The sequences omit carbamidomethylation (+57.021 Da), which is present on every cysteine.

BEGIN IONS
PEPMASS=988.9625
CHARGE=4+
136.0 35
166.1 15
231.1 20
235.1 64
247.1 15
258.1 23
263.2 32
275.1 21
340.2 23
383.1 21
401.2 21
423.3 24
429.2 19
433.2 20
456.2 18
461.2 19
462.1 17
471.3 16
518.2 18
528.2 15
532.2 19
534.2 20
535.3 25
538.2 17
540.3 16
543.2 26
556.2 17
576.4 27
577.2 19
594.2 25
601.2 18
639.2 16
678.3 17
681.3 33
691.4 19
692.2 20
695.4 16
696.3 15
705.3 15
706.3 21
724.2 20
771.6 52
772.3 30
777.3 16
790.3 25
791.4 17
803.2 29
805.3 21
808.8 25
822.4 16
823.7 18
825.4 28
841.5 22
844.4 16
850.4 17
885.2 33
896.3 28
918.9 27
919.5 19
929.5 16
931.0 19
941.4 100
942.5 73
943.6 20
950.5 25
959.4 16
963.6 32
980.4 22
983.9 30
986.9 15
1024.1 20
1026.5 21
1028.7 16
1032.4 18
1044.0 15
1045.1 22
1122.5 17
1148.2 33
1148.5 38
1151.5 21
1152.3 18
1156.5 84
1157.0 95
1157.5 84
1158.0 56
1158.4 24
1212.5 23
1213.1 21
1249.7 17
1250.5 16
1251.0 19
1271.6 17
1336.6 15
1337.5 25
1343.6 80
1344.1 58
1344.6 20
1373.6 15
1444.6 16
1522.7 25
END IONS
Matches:
  VYCNGEVVM[Oxidation]TVGSTQPEIHVDVWSGNHPYFTGTQK - 99%
Mods: oxidation on M9
Molecular formula: C174H258N46O56S2
Monoisotopic mass: 3951.8196 Da
Error: +0.3 ppm
Intensity explained: 34%
Backbone bonds with an ion: 16 of 34
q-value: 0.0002
From protein: Large ribosomal subunit protein bL31 (rpmE, Q110D6)
Precursor neutral mass: 3951.821 Da
Order taken from the database: V1-Y2, N4-G5, E6-V7, V8-Q15, P16-E17, H19-V22, G25-H27, G32-T33, Q34-K35
Interpreted peaks: y2 at 275.1, y4 at 433.2, y5 at 534.2, y6 at 681.3, y7 at 844.4, y8 at 941.4, y8²⁺ at 471.3, y11 at 1249.7, y12 at 1336.6, y13 at 1522.7, y17²⁺ at 986.9, y18²⁺ at 1044.0, y20²⁺ at 1157.0, y20³⁺ at 771.6, b2 at 263.2, b3 at 423.3, b5 at 594.2, b7 at 822.4, b6-H2O at 705.3, b7-NH3 at 805.3, b10-H2O at 1151.5, a2 at 235.1, y24²⁺ or b24-H2O²⁺ at 1343.6, imm. Y at 136.0, y8 isotope at 942.5, b10-H2O isotope at 1152.3

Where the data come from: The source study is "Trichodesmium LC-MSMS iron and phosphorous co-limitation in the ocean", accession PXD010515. The sample was taken from Trichodesmium erythraeum IMS101. The sample: strain: IMS101. The protein sample was treated with trypsin for digestion. The peptides were measured on Orbitrap Fusion. Low-resolution MS/MS; allow 0.5 m/z on fragment masses.